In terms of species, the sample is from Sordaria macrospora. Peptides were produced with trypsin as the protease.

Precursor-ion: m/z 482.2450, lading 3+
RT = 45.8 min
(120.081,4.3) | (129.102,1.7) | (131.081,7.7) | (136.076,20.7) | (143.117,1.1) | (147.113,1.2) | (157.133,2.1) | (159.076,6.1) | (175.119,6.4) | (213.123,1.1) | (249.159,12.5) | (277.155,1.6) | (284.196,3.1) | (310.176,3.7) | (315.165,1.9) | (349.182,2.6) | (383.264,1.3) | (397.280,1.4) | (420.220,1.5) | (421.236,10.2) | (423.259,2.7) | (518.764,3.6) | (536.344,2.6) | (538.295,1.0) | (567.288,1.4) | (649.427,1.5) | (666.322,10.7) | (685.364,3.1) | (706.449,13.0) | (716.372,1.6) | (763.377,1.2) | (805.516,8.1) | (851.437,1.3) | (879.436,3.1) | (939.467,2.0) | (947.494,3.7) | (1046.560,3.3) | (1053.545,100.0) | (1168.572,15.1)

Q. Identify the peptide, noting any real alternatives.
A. LYDPDRFSLYR (99%)

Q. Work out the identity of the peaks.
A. imm. F (120.08) | imm. Y (136.08) | y1 (175.12) | a2 (249.16) | b2 (277.16) | y6^2+ (421.24) | y8-17^2+ (518.76) | y4 (538.30) | y10^2+ (666.32) | y5 (685.36) | internal PDRFSL (716.37) | y7-17 (939.47) | y8 (1053.55) | y9 (1168.57)